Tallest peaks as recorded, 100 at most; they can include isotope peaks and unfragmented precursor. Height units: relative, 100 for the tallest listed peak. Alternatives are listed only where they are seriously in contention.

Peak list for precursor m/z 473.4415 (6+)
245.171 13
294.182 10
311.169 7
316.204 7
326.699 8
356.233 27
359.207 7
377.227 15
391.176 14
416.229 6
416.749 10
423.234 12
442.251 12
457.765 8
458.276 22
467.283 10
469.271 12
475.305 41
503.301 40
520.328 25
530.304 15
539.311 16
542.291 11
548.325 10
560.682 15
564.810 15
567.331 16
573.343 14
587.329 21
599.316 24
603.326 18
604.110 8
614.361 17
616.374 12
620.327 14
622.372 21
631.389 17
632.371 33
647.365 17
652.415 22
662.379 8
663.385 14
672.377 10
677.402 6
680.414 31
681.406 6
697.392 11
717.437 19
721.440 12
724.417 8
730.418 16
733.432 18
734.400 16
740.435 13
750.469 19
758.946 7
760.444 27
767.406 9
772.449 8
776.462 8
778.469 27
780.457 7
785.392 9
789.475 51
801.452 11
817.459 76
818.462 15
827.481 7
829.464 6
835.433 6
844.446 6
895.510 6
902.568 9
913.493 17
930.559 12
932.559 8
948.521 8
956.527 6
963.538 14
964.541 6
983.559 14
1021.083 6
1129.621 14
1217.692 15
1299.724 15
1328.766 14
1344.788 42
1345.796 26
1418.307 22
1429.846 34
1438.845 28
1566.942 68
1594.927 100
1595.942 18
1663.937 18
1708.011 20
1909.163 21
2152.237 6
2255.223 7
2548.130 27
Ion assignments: y2 (294.182); y4 (542.291); y5 (599.316); y6 (785.392); y7 (913.493); y9++ (564.810); y20+++ (827.481); b3 (356.233); b4 (503.301); b5 (631.389); b5++ (316.204); b6 (778.469); b8 (932.559); b11 (1344.788); b13 (1594.927); b14 (1708.011); y13-H2O++ (801.452); y17-NH3++ (1021.083); b5-NH3 (614.361); b6-H2O (760.444); b8-H2O++ (457.765); b13-NH3++ (789.475); a4 (475.305); a6 (750.469); a13 (1566.942); precursor++ (1418.307); int(WGF) (391.176); int(FKF) (423.234); int(SKKW) (530.304); int(PGRQK) (567.331); int(PGRQKI) (680.414); int(PGRQKI) 13C (681.406); b11 13C (1345.796); b13 13C (1595.942)
Top candidate: RAKFKFPGRQKIHISKKWGFTKF
Confidence in the match: 99%
Alternative assignments: -
Mods: none | Chemical formula: C137H211N39O27 | Calculated mass: 2834.6337 Da | Error: -10.0 ppm | Matched intensity: 46% | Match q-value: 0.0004 | Observed mass: 2834.605 Da | Order not fixed by the main ion series: R1-K3, P7-G8, R9-K11, I12-H13, S15-K16, F20-T21, K22-F23

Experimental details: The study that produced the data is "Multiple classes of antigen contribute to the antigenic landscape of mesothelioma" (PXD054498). Source organism: Homo sapiens. Recorded for this sample: material: pleural effusion cells; clinical group: epithelioid malignant pleural mesothelioma; extract: HLA class I peptides (W6/32 immunoprecipitation). The experiment did not involve protease digestion of the sample. Data acquired on Bruker Daltonics timsTOF series.